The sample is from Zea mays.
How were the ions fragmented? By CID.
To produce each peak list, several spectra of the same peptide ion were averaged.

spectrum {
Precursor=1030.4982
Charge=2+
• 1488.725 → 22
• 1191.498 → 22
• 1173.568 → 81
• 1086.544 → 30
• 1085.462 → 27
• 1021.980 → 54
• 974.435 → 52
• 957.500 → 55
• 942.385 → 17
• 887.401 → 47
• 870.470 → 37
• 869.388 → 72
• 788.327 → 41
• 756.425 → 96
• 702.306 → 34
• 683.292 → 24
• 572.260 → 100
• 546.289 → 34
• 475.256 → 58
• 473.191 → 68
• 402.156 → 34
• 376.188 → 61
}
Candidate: SGDAAAVESVSESNPLAVNSR, probability 0.99
Modifications: none | Calculated monoisotopic mass: 2058.9818 Da | Intensity explained: 93% | Bonds covered: 12 of 20 | Order not shown by the fragments: S1-A5, E8-S9, P15-L16, N19-R21
Annotation: b7 572.260, y7 756.425, y11 1173.568, b10-H2O 869.388, b6 473.191, y3 376.188, y4 475.256, y9 957.500, precursor-NH3 2+ 1021.980, b11 974.435, b10 887.401, b9 788.327, y8 870.470, y5 546.289, b5 402.156, y10 1086.544, b12-H2O 1085.462, b8-H2O 683.292, y14 1488.725